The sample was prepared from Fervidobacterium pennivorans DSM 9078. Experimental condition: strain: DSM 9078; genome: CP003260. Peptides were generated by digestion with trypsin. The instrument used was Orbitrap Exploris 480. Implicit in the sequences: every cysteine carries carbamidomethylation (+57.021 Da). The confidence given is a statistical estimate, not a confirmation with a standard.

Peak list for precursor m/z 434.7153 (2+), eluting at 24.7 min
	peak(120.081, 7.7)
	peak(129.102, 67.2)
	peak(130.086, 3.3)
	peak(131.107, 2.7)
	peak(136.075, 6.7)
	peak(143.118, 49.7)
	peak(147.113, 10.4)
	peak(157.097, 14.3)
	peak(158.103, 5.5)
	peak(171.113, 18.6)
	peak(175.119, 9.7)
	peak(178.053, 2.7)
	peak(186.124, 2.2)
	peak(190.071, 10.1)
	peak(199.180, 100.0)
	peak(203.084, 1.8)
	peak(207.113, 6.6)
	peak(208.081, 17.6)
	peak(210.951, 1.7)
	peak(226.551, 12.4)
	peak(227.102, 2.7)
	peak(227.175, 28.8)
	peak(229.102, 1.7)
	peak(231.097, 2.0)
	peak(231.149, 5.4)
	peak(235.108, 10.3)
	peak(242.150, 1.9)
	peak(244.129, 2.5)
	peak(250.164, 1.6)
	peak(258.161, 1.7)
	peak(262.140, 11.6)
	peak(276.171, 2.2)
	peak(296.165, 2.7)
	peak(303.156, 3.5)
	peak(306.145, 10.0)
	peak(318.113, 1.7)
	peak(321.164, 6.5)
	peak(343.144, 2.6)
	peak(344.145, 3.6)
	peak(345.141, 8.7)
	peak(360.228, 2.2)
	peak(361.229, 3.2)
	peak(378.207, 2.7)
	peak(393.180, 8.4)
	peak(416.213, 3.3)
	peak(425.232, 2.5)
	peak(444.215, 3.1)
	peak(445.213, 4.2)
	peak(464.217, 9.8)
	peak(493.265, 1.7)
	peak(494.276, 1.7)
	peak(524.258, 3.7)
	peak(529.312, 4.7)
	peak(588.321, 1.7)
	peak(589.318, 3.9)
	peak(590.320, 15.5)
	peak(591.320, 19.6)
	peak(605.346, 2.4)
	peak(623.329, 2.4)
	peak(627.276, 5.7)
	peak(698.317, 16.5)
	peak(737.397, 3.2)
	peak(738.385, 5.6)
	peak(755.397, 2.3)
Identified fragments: y1 at 147.113; y2 at 262.140; y3 at 393.180; y4 at 464.217; y5 at 627.276; y6 at 698.317; b2 at 171.113; b3 at 242.150; y1-H2O at 129.102; y1-NH3 at 130.086; y2-H2O at 244.129; a2 at 143.118; internal-AYA at 306.145; internal-AMD at 318.113; immonium Y at 136.075
Proposed sequence: AVAYAMDK
How sure: very strong, 99%
Next best: nothing close
Formula: C38H61N9O12S; Mass error: +0.0 ppm; From protein: ABC-type dipeptide transport system, periplasmic component (Ferpe_1837, H9UEE5); Observed mass: 867.416 Da; Order taken from the database: A1-V2